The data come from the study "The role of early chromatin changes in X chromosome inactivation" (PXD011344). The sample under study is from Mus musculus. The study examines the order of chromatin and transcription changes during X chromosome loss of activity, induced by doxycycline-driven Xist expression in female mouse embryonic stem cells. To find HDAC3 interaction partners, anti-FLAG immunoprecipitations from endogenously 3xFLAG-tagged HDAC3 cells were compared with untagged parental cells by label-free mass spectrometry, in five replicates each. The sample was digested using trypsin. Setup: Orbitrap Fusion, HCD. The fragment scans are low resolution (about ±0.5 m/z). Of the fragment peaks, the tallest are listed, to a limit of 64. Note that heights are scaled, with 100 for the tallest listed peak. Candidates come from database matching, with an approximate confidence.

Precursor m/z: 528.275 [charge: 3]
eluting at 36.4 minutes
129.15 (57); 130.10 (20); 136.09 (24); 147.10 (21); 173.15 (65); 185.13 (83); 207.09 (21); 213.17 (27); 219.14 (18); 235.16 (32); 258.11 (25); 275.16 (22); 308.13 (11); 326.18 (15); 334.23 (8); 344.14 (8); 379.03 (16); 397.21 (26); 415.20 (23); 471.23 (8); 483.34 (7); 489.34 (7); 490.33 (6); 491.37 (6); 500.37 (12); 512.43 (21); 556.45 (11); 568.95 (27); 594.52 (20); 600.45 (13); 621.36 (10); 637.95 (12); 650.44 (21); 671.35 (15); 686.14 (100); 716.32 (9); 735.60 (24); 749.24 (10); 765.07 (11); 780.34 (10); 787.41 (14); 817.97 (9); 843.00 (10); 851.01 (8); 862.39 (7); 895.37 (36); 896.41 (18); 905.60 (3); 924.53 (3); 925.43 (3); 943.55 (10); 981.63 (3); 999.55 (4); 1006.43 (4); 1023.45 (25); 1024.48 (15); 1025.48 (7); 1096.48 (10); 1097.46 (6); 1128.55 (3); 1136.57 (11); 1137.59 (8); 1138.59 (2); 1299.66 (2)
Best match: IVAYLKDFNEDQK, probability 99%
Modifications: none | Molecular formula: C72H111N17O23 | Bonds covered: 9 of 12 | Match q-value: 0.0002 | From protein: Probable helicase senataxin (Setx, A2AKX3) | Organism: Mus musculus | Order taken from the database: F8-D11
Annotation:
129.15 (57) [y1-18]; 130.10 (20) [unknown]; 136.09 (24) [imm Y]; 147.10 (21) [y1]; 173.15 (65) [unknown]; 185.13 (83) [a2]; 207.09 (21) [unknown]; 213.17 (27) [b2]; 219.14 (18) [unknown]; 235.16 (32) [unknown]; 258.11 (25) [y2-17]; 275.16 (22) [y2]; 308.13 (11) [unknown]; 326.18 (15) [unknown]; 334.23 (8) [unknown]; 344.14 (8) [unknown]; 379.03 (16) [unknown]; 397.21 (26) [unknown]; 415.20 (23) [unknown]; 471.23 (8) [unknown]; 483.34 (7) [unknown]; 489.34 (7) [unknown]; 490.33 (6) [unknown]; 491.37 (6) [unknown]; 500.37 (12) [unknown]; 512.43 (21) [y8(2+)]; 556.45 (11) [unknown]; 568.95 (27) [y9(2+)]; 594.52 (20) [unknown]; 600.45 (13) [unknown]; 621.36 (10) [unknown]; 637.95 (12) [unknown]; 650.44 (21) [y10(2+)]; 671.35 (15) [b6-17]; 686.14 (100) [y11(2+)]; 716.32 (9) [unknown]; 735.60 (24) [y12(2+)]; 749.24 (10) [unknown]; 765.07 (11) [unknown]; 780.34 (10) [y6]; 787.41 (14) [unknown]; 817.97 (9) [unknown]; 843.00 (10) [unknown]; 851.01 (8) [unknown]; 862.39 (7) [unknown]; 895.37 (36) [y7]; 896.41 (18) [y7 M+1]; 905.60 (3) [unknown]; 924.53 (3) [unknown]; 925.43 (3) [unknown]; 943.55 (10) [unknown]; 981.63 (3) [unknown]; 999.55 (4) [unknown]; 1006.43 (4) [y8-17]; 1023.45 (25) [y8]; 1024.48 (15) [y8 M+1]; 1025.48 (7) [unknown]; 1096.48 (10) [unknown]; 1097.46 (6) [unknown]; 1128.55 (3) [unknown]; 1136.57 (11) [y9]; 1137.59 (8) [y9 M+1]; 1138.59 (2) [unknown]; 1299.66 (2) [y10]